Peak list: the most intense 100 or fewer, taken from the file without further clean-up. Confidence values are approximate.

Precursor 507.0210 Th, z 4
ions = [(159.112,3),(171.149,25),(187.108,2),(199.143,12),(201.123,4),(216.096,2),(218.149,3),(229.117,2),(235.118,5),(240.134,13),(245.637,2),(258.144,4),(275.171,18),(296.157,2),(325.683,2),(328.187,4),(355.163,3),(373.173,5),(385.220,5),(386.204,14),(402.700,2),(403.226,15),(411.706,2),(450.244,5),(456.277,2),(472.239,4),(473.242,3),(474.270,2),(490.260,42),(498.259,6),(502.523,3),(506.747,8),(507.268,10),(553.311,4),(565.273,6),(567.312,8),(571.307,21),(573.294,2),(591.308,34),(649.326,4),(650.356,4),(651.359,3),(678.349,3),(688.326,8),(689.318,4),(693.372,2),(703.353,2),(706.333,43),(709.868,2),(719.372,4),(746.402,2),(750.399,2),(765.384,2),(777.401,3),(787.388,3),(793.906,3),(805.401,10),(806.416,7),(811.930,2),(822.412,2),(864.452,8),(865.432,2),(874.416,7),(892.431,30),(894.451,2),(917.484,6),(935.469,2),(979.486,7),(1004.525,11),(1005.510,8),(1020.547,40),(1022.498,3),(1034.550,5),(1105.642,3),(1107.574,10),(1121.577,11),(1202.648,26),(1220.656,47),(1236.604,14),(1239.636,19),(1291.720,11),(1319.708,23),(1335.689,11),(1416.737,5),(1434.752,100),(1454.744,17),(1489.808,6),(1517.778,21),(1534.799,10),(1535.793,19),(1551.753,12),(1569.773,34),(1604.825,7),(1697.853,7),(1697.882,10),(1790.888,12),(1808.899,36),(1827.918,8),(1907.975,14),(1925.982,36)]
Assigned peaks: 159.112 -> SV-CO internal, 171.149 -> a2, 187.108 -> SV internal, 199.143 -> b2, 201.123 -> y2-NH3, 216.096 -> SQ internal, 218.149 -> y2, 229.117 -> VE internal, 235.118 -> PH internal, 245.637 -> y5^2+, 258.144 -> y3-NH3, 275.171 -> y3, 296.157 -> y6^2+, 328.187 -> b3, 385.220 -> y4-H2O, 386.204 -> y4-NH3, 403.226 -> y4, 450.244 -> SKPH internal, 456.277 -> b4, 472.239 -> VEKN[Deamidated] internal, 490.260 -> y5, 502.523 -> precursor-H2O^4+, 567.312 -> b10^2+, 571.307 -> b5, 573.294 -> y6-H2O, 591.308 -> y6, 649.326 -> PHISVD internal, 688.326 -> y7-H2O, 689.318 -> y7-NH3, 706.333 -> y7, 719.372 -> y14-NH3^2+, 787.388 -> y8-H2O, 805.401 -> y8, 811.930 -> b15^2+, 874.416 -> y9-H2O, 892.431 -> y9, 1005.510 -> y10, 1020.547 -> b9, 1202.648 -> b11-H2O, 1220.656 -> b11, 1239.636 -> y12, 1319.708 -> b12, 1416.737 -> b13-H2O, 1434.752 -> b13, 1454.744 -> y14, 1517.778 -> b14-H2O, 1535.793 -> b14, 1551.753 -> y15-H2O, 1569.773 -> y15, 1604.825 -> b15-H2O, 1697.882 -> y16, 1790.888 -> b17-NH3, 1808.899 -> y17-H2O, 1907.975 -> y18-H2O, 1925.982 -> y18
Proposed sequence: VVEKN[Deamidated]SKPHISVDTSQGAK - 0.98
Mods: deamidation on N5
Formula: C86H145N25O31
Intensity explained: 78%
Bonds covered: 15 of 18
Protein's organism: Drosophila melanogaster
Observed mass: 2024.055 Da

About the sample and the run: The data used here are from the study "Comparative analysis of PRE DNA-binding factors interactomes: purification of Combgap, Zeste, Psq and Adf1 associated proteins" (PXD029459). This one is from Drosophila melanogaster. Conditions of this sample: strain: S2 cells; material: nuclear extract; extract: immunoprecipitation eluate. Proteolytic enzyme: trypsin. The instrument used was Orbitrap Fusion Lumos.